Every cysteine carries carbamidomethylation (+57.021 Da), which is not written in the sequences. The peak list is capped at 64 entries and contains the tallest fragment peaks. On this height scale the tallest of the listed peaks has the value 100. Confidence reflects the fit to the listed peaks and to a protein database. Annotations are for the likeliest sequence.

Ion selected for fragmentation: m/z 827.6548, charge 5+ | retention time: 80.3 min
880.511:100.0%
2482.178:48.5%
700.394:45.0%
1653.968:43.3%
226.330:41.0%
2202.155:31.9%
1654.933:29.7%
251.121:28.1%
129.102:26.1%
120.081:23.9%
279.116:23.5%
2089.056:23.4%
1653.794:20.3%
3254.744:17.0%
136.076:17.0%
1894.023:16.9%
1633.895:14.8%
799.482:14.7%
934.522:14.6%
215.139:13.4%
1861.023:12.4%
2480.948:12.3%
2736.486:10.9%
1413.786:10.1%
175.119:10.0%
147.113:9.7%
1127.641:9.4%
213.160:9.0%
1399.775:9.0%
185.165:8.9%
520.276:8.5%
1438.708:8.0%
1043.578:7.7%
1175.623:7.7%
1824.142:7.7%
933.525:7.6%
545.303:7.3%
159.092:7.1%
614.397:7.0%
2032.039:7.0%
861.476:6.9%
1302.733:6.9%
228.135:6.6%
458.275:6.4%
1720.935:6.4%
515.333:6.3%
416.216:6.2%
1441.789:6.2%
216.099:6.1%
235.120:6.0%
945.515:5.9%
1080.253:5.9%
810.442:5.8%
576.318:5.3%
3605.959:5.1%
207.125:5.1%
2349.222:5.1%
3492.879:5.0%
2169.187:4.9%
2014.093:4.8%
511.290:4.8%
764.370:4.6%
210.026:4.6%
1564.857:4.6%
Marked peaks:
175.119 → y1
880.511 → y8
1302.733 → y12
1399.775 → y13
700.394 → y13++
1720.935 → y16
3492.879 → y32
3605.959 → y33
416.216 → b5
1633.895 → b16
545.303 → b16+++
1894.023 → b18
3254.744 → b31
511.290 → b6-H2O
520.276 → int PPIPD
120.081 → Imm-F
Peptide: GSGTLLLDHISQTRPGFLPPLNVSPHPPIPDIRPQPGGR (prob. 90%)
Modifications: none | Formula: C186H297N55O52 | Error: +2.2 ppm | Intensity explained: 32% | Protein match: Ankyrin repeat domain-containing protein 34A (Ankrd34a, Q5BJT1) | Protein positions: 407-445 | Protein's organism: Rattus norvegicus | Stretches of unproven order: G1-L5, D8-G16, F17-L18, P19-V23, S24-H26, P28-D31, I32-G38

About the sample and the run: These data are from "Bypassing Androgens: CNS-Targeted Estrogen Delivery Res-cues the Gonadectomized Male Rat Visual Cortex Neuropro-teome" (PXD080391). The sample originates from Rattus norvegicus. Visual cortex homogenized in 8 M urea, reduced, alkylated, trypsin digested, C18 cleanup; nanoLC on PepMap Neo C18 with Orbitrap Exploris 480, positive mode, DDA (90 min gradient) and DIA (60 min, variable 8 m/z windows). Experimental condition: strain: Brown Norway; material: visual cortex; treatment: orchiectomy. Protein digestion was performed with trypsin. Run on Orbitrap Exploris 480.